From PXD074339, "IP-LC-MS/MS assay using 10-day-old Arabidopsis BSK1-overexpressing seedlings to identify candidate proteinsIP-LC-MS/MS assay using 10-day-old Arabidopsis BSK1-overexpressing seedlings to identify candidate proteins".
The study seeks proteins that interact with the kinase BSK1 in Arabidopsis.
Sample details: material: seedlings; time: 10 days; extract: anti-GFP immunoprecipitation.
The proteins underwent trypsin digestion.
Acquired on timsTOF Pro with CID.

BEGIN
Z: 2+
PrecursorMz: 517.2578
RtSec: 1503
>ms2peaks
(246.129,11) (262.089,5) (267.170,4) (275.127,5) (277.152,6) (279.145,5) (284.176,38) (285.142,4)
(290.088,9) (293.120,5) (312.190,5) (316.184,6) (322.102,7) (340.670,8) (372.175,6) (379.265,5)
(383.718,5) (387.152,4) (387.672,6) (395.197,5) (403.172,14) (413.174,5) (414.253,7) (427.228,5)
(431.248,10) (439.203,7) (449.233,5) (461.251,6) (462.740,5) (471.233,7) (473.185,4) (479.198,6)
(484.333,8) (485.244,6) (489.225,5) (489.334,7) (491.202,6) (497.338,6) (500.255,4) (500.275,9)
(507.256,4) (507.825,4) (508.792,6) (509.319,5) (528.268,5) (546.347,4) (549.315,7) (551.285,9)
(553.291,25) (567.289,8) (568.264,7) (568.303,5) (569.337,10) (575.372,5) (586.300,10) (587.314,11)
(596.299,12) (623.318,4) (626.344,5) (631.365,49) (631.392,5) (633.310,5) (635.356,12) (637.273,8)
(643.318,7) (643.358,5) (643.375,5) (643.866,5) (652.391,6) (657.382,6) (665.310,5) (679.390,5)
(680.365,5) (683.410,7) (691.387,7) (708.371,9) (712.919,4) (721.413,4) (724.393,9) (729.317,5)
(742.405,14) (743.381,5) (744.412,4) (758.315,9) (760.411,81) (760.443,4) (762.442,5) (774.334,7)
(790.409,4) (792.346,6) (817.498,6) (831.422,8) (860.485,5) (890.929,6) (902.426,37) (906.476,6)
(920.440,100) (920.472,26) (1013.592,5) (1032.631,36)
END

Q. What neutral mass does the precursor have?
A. 1032.501 Da, i.e. (m/z − 1.00728) × 2.

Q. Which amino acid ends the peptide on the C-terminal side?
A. K = lysine.

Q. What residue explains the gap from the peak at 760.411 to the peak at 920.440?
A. Subtraction gives 160.029, which matches the residue mass of cysteine (C) with carbamidomethylation (160.031).

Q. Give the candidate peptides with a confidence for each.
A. LC[Carbamidomethyl]ELSFHK (95%)

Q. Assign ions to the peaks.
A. 246.129 -> a2; 284.176 -> y2; 316.184 -> y5^2+; 372.175 -> int(SFH); 403.172 -> b3; 431.248 -> y3; 500.275 -> y4-H2O; 631.365 -> y5; 742.405 -> y6-H2O; 743.381 -> y6-NH3; 760.411 -> y6; 902.426 -> y7-H2O; 920.440 -> y7

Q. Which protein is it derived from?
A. 30-kDa cleavage and polyadenylation specificity factor 30 (CPSF30, A9LNK9), residues 330 to 337; number of other genes with the same peptide: 2.

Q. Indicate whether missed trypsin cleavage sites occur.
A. No, none.

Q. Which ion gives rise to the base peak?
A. The ion at m/z 920.440 is y7, corresponding to the last 7 residues (CELSFHK), charge 1+.

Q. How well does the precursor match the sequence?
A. The m/z calculates to 517.2604, so the error is -5.0 ppm.